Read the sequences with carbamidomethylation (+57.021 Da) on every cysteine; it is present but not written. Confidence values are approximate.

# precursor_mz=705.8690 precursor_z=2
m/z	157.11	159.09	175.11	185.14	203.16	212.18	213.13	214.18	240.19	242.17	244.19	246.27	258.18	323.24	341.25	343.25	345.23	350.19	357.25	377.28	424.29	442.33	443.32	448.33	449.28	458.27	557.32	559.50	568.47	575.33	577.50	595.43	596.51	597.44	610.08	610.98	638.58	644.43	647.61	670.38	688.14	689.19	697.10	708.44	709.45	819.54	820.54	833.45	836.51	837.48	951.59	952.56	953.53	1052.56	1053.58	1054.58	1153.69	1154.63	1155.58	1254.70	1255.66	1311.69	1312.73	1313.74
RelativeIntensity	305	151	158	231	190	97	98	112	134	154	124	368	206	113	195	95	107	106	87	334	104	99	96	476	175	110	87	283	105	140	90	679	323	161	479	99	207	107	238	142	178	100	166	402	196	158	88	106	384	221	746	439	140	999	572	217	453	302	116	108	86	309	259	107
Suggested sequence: VGTTTDQIFAMVK (confidence 0.99)
Molecular formula: C62H103N15O20S; Calculated monoisotopic mass: 1409.7225 Da; Mass error: +0.7 ppm; Intensity explained: 64%; Bonds covered: 11 of 12; Measured neutral mass: 1409.723 Da; Order not shown by the fragments: V12-K13
Ions assigned: 1052.56 -> y9, 951.59 -> y8, 595.43 -> y5, 1053.58 -> y9 M+1, 448.33 -> y4, 1153.69 -> y10, 952.56 -> y8 M+1, 708.44 -> y6, 836.51 -> y7, 246.27 -> y2, 377.28 -> y3, 596.51 -> y5 M+1, 1311.69 -> y12, 157.11 -> b2, 1154.63 -> y10 M+1, 1312.73 -> y12 M+1, 837.48 -> y7 M+1, 258.18 -> b3, 709.45 -> y6 M+1, 341.25 -> b4-H2O, 449.28 -> y4 M+1, 697.10 -> parent-H2O++, 575.33 -> b6, 240.19 -> b3-H2O, 1254.70 -> y11, 442.33 -> b5-H2O, 557.32 -> b6-H2O, 1255.66 -> y11 M+1

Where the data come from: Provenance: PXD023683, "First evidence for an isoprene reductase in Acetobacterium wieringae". Sample details: organism: enrichment culture (Acetobacterium wieringae and Comamonas sp.); material: cells; medium: H2/bicarbonate minimal medium; treatment: isoprene; time: 10 days. Proteolysis: trypsin. Recorded with HCD fragmentation (instrument: Orbitrap Fusion Lumos). Fragment masses are of low resolution, good to about 0.5 m/z.